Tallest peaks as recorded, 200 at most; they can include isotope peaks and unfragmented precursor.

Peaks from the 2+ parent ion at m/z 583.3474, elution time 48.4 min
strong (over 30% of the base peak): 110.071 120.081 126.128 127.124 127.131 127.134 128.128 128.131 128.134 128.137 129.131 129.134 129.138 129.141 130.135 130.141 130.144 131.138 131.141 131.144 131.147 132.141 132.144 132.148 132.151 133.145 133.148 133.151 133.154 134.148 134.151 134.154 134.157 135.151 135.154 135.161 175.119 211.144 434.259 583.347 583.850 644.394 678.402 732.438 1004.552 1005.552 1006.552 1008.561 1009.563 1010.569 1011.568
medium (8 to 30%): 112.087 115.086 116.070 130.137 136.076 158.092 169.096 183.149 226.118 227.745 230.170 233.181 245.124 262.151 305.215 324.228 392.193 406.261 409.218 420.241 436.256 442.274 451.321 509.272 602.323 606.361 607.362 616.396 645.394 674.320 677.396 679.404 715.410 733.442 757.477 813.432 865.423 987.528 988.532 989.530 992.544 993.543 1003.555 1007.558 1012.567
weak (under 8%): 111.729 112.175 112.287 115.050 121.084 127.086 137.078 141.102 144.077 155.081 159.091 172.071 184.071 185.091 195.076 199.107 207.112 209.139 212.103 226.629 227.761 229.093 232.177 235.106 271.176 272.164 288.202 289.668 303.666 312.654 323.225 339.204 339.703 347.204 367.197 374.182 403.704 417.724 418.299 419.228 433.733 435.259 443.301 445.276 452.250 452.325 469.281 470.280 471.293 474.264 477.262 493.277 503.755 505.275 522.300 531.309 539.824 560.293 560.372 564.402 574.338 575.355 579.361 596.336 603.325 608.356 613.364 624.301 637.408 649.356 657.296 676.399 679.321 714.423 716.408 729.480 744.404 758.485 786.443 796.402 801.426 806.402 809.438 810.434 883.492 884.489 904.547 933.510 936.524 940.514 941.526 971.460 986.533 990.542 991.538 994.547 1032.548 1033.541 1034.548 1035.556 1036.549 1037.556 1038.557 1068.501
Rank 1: (+304.21)-EPLLFSR, 0.98
Modified residues: a TMTpro tag on the N-terminus; Chemical formula: C48[13C]7H89N11[15N]2O14; Calculated monoisotopic mass: 1164.6827 Da; Share of listed intensity explained: 63%; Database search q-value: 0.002; Measured neutral mass: 1164.680 Da; Order not shown by the fragments: none
What each peak is: R-17 immonium 112.087 | F immonium 120.081 | F immonium iso1 121.084 | reporter ion 126.128 | reporter ion 127.124 | reporter ion 127.131 | reporter ion 127.134 | reporter ion 128.128 | reporter ion 128.131 | reporter ion 128.134 | reporter ion 128.137 | reporter ion 129.131 | reporter ion 129.134 | reporter ion 129.138 | reporter ion 129.141 | reporter ion 130.135 | reporter ion 130.137 | reporter ion 130.141 | reporter ion 130.144 | reporter ion 131.138 | reporter ion 131.141 | reporter ion 131.144 | reporter ion 131.147 | reporter ion 132.141 | reporter ion 132.144 | reporter ion 132.148 | reporter ion 132.151 | reporter ion 133.145 | reporter ion 133.148 | reporter ion 133.151 | reporter ion 133.154 | reporter ion 134.148 | reporter ion 134.151 | reporter ion 134.154 | reporter ion 134.157 | reporter ion 135.151 | reporter ion 135.154 | reporter ion 135.161 | y1-17 158.092 | y1 175.119 | y2-17 245.124 | y2 262.151 | whole tag 305.215 | int. PLL 324.228 | y3-17 392.193 | a1 406.261 | y3 409.218 | b1 434.259 | b1 iso1 435.259 | int. PLLF 471.293 | y4-17 505.275 | y4 522.300 | b2 531.309 | precursor-18^2+ 574.338 | precursor^2+ 583.347 | precursor^2+ iso1 583.850 | a3 616.396 | b3 644.394 | b3 iso1 645.394 | y6-18 714.423 | y6-17 715.410 | y6-17 iso1 716.408 | a4 729.480 | y6 732.438 | y6 iso1 733.442 | b4 757.477 | b4 iso1 758.485 | b5 904.547

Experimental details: Organism(s): Homo sapiens. Experimental condition: material: cells. enzyme=trypsin. Which fragmentation method? HCD.